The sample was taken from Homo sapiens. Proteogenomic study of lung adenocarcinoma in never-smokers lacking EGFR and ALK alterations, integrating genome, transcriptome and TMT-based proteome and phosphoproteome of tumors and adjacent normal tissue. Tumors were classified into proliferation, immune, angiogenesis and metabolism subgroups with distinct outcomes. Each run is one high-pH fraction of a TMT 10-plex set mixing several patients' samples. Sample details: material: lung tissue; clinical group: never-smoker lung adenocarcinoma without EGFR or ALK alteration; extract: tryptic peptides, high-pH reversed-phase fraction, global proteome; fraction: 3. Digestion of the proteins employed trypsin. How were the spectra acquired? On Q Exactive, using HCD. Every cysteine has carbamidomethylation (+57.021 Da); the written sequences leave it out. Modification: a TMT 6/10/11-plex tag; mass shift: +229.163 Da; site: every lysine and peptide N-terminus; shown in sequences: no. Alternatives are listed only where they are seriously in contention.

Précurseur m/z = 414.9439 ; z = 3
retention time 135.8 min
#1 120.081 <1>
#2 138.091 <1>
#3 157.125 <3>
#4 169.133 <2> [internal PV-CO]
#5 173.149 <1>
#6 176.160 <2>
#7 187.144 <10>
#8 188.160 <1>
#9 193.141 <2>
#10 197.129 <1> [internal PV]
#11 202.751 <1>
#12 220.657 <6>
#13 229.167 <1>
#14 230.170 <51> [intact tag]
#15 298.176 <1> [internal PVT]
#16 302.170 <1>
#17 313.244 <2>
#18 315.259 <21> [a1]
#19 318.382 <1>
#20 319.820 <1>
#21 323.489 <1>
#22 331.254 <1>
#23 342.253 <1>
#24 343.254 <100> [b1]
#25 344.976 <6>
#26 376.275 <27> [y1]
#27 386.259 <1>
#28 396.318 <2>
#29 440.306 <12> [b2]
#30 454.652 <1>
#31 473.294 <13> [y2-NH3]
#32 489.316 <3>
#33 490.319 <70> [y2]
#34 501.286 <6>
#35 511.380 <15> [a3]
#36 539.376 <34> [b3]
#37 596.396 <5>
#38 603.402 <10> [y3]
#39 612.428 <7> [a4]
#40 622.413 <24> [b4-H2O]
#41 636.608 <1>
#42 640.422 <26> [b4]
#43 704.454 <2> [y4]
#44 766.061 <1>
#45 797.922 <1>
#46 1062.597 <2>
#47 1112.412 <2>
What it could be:
* LPVTINK (prob. 0.99)
PTMs: only the fixed ones
Mass error: -1.2 ppm
Matched intensity: 86%
Protein: AP-2 complex subunit alpha-1 (AP2A1, O95782)
Location: 857-863
Taxon: Homo sapiens
Order not shown by the fragments: none